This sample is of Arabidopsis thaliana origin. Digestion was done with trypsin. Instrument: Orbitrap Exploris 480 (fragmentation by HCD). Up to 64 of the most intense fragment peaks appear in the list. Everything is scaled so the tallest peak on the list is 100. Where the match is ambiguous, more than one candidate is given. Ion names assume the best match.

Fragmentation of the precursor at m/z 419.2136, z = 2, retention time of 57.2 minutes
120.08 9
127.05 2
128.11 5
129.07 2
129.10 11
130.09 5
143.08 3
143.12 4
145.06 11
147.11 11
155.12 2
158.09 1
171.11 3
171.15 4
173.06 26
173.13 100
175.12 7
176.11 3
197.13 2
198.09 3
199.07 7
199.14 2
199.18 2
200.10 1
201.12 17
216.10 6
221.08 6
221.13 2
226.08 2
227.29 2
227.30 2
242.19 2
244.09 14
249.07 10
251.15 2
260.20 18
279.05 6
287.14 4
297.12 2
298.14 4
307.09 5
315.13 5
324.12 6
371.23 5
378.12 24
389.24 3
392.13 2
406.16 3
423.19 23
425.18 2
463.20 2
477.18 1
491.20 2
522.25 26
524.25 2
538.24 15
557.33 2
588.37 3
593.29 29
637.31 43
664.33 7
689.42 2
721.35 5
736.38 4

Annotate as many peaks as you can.
129.10 (y1-H2O), 130.09 (y1-NH3), 147.11 (y1), 171.15 (int VV-CO), 173.13 (a2), 199.14 (int VV), 201.12 (b2), 221.08 (int VC(mmts)-CO), 242.19 (y2-H2O), 249.07 (int VC(mmts)), 260.20 (y2), 279.05 (int C(mmts)E), 371.23 (y3-H2O), 378.12 (int VC(mmts)E), 389.24 (y3), 392.13 (int C(mmts)EI), 477.18 (int VVC(mmts)E), 491.20 (int VC(mmts)EI), 538.24 (y4), 637.31 (y5), 736.38 (y6)

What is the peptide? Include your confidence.
TVVC(mmts)EIK
Confidence in the match: 99%